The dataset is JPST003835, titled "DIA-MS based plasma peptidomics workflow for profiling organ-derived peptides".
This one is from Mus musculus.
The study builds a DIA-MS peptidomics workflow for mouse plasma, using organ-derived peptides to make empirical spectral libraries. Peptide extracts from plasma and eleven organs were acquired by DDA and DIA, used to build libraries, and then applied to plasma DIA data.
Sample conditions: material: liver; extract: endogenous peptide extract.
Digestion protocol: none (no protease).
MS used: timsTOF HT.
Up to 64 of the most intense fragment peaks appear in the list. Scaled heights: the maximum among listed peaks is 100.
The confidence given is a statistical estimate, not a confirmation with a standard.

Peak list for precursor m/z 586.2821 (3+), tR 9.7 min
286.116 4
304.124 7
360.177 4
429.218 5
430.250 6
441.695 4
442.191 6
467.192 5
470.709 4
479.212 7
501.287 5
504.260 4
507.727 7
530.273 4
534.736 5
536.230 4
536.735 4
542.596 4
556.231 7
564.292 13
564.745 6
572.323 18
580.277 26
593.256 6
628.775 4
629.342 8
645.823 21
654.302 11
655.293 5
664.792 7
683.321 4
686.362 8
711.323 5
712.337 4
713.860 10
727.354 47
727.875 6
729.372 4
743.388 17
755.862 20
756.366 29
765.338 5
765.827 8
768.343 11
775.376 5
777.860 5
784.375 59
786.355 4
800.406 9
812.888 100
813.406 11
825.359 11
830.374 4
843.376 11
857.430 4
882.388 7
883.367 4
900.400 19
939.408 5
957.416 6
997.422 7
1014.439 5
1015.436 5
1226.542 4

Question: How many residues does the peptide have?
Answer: It contains 20 residues.

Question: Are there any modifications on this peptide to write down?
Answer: No modifications to list.

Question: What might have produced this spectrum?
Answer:
  VKMAAAGGGGGGGRYYGGGN [99%]

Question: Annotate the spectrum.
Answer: y4-H2O at 286.116, y4 at 304.124, b11²⁺ at 429.218, b4 at 430.250, y9-NH3²⁺ at 442.191, y5 at 467.192, y10²⁺ at 479.212, b5 at 501.287, y11²⁺ at 507.727, y12²⁺ at 536.230, y12²⁺ 13C at 536.735, y13-NH3²⁺ at 556.231, b14²⁺ at 564.292, y13²⁺ at 564.745, b6 at 572.323, precursor-H2O³⁺ at 580.277, y14²⁺ at 593.256, y15²⁺ at 628.775, b7 at 629.342, b15²⁺ at 645.823, b8 at 686.362, b16²⁺ at 727.354, b9 at 743.388, b17²⁺ at 755.862, b17²⁺ 13C at 756.366, y18²⁺ at 765.338, b18-H2O²⁺ at 775.376, b18²⁺ at 784.375, y7 at 786.355, b10 at 800.406, b19²⁺ at 812.888, y8 at 843.376, b11 at 857.430, y9-NH3 at 883.367, y9 at 900.400, y10 at 957.416, y11-NH3 at 997.422, y11 at 1014.439, y11 13C at 1015.436

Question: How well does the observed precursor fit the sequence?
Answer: By calculation the m/z is 586.2776, which means an error of +7.6 ppm.

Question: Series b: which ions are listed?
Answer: b4, b5, b6, b7, b8, b9, b10, b11, b14, b15, b16, b17, b18 and b19.